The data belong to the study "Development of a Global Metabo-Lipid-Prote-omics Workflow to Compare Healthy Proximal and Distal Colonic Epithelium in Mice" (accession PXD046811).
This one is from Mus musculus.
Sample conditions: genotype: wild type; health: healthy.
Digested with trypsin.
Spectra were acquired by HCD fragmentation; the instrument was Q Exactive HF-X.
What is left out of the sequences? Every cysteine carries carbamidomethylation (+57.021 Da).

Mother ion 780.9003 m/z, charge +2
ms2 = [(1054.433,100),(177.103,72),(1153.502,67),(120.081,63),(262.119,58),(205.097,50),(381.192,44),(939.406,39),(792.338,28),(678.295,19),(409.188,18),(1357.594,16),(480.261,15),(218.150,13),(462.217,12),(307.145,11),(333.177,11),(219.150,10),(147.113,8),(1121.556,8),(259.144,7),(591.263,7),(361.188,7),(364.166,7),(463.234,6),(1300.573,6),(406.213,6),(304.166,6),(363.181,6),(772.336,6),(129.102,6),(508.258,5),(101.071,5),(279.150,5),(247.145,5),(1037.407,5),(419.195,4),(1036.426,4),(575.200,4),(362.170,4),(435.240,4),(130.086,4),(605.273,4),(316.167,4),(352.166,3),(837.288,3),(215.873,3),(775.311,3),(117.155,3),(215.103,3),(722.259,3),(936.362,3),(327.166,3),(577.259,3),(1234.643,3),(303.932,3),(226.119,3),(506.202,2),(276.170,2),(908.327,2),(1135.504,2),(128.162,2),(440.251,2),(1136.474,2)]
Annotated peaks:
147.113,y1
1121.556,y10
1234.643,y11
327.166,b3
440.251,b4
129.102,y1-H2O
130.086,y1-NH3
101.071,Q immonium
ID: TPQISMSDIDLNVK
P(correct): 0.60
Close rivals: nothing close
Measured neutral mass: 1559.786 Da
Another precursor seems to contribute: GFGFVDFNSEEDAK (2+), giving b2 205.097, y2 218.150, b3 262.119, y3 333.177, b4 409.188, y4 462.217, b5 508.258, y5 591.263, y6 678.295, y7 792.338, y8 939.406, y9 1054.433, y10 1153.502, y11 1300.573, y12 1357.594